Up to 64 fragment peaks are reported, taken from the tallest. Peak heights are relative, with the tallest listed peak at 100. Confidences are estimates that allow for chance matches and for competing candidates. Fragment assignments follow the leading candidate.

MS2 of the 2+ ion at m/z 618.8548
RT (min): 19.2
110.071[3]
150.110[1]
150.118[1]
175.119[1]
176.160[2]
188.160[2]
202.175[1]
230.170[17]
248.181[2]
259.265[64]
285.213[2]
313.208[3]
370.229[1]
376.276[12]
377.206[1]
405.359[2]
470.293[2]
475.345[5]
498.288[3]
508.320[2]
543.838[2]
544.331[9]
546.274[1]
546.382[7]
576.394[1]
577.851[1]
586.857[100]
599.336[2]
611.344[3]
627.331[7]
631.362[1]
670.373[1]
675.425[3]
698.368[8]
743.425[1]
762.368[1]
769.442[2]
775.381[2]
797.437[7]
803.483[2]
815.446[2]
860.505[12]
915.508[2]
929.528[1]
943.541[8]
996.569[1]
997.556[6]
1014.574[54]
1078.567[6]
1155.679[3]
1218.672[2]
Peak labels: 376.276 (y1); 475.345 (y2); 546.382 (y3); 675.425 (y4); 803.483 (y5); 860.505 (y6); 377.206 (b1); 762.368 (b5); 370.229 (b2-CH4SO); 498.288 (b3-CH4SO); 627.331 (b4-CH4SO); 698.368 (b5-CH4SO); 797.437 (b6-CH4SO); 586.857 (prec-CH4SO^2+); 230.170 (tag ion)
Putative peptide: [+229.1629]-M[+15.9949]GQEAVK[+229.1629] (90%)
Mods: a TMT 6/10/11-plex tag on the N-terminus, oxidation on M1 and a TMT 6/10/11-plex tag on K7
Calculated mass: 1235.6950 Da
Precursor error: +0.1 ppm
Cleavages seen: 6 of 6
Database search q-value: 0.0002
Protein match: 4-hydroxy-tetrahydrodipicolinate reductase (dapB, P42976)
Residues: 17-23
Taxon: Bacillus subtilis
Measured neutral mass: 1235.695 Da
Order not shown by the fragments: none

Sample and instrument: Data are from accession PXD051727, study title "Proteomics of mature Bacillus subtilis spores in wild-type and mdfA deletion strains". Sample origin: Bacillus subtilis PY79. Recorded for this sample: strain: PY79; material: mature spores; extract: high pH reversed-phase peptide fraction; fraction: 2. Proteins were proteolysed with trypsin. Mass spectrometer: Orbitrap Fusion.